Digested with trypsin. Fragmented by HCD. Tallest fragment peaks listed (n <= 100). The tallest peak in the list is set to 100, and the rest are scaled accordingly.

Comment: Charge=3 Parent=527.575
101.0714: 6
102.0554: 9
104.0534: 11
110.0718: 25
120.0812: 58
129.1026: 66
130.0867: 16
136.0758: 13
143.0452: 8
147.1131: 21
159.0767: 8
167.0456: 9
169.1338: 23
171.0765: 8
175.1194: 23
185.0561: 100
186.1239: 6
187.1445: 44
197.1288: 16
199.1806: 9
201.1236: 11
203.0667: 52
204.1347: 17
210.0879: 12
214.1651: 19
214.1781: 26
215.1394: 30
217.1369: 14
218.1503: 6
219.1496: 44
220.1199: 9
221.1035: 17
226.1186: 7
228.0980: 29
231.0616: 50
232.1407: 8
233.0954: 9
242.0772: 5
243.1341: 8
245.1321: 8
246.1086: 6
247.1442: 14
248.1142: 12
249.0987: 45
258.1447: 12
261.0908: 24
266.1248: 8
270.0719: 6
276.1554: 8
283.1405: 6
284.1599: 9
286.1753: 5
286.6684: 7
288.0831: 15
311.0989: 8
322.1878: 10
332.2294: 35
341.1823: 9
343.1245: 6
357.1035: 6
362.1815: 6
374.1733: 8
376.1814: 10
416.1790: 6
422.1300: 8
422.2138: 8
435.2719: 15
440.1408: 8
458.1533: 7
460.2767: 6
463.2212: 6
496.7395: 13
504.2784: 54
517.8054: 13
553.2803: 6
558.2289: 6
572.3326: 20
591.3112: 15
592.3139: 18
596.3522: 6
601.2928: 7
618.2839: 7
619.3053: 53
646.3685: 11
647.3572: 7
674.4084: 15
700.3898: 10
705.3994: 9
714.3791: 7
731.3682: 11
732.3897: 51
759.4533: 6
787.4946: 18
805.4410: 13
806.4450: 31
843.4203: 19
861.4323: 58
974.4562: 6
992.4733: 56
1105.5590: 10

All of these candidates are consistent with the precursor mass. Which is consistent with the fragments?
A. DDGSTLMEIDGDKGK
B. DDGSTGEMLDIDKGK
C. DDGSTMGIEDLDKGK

Answer A: DDGSTLMEIDGDKGK. The b and y ions that match come to 13 for A, 7 for B and 7 for C.

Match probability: 0.99
Ions assigned: imm. E (102.0554); imm. M (104.0534); y1-H2O+ (129.1026); y1-NH3+ (130.0867); y1+ (147.1131); y2-H2O+ (186.1239); a2+ (203.0667); y2+ (204.1347); internal GST-H2O (228.0980); b2+ (231.0616); internal GST (246.1086); b3-H2O+ (270.0719); b3+ (288.0831); y3+ (332.2294); b4-H2O+ (357.1035); internal LME (374.1733); internal DGDK (416.1790); y8-H2O++ (422.2138); b5-H2O+ (458.1533); y9++ (496.7395); y5+ (504.2784); y10++ (553.2803); y6-H2O+ (601.2928); y6+ (619.3053); y7-H2O+ (714.3791); y7+ (732.3897); y8-H2O+ (843.4203); y8+ (861.4323); y9-H2O+ (974.4562); y9+ (992.4733); y10+ (1105.5590)